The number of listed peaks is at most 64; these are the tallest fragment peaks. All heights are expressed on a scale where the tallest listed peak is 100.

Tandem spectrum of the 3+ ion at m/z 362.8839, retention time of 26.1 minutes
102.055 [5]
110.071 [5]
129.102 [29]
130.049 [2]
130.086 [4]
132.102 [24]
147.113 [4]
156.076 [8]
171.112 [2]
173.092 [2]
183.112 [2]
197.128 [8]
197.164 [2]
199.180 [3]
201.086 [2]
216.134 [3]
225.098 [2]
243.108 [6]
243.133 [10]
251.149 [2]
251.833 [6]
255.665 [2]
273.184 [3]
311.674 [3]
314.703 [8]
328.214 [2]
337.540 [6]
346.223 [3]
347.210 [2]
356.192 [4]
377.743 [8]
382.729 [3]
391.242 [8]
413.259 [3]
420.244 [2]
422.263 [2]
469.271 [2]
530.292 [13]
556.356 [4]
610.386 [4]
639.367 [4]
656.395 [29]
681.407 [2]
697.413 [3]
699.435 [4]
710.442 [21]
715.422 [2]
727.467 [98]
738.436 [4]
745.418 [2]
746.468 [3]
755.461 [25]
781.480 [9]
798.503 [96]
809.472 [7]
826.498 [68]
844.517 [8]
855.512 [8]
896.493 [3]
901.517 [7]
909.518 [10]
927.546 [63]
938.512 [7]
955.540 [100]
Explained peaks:
m/z 132.102: y1
m/z 656.395: b5
m/z 755.461: b6
m/z 826.498: b7
m/z 955.540: b8
m/z 243.133: y2-18
m/z 255.665: b4-18^2+
m/z 639.367: b5-17
m/z 738.436: b6-17
m/z 809.472: b7-17
m/z 938.512: b8-17
m/z 469.271: b8-18^2+
m/z 727.467: a6
m/z 798.503: a7
m/z 927.546: a8
m/z 102.055: immonium E
Best candidate: RRKSQVAEL (99%)
Calculated mass: 1085.6305 Da
Precursor mass error: -0.6 ppm
Matched intensity: 69%
Residues the ladder does not order: R1-Q5

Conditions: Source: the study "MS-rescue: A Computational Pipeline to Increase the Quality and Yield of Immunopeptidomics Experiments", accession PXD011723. Species sampled: Homo sapiens. Immunopeptidomics of the Jurkat T-cell leukemia line, in which HLA class I peptides were isolated after cell lysis with different detergents at concentrations above or below their critical micelle concentration. The data serve to test a computational pipeline that refines peptide-spectrum assignment using the HLA allele binding specificities of the cell line. The sample: strain: Jurkat; material: cells; health: T-cell acute lymphoblastic leukemia; treatment: lysis with Triton X-100; dose: 0.113% (w/v); detergent concentration: high relative to critical micelle concentration; extract: HLA class I immunoprecipitation (W6/32); fraction: pooled even fractions. Digestion enzyme: none used. Instrument for these spectra: Orbitrap Fusion Lumos.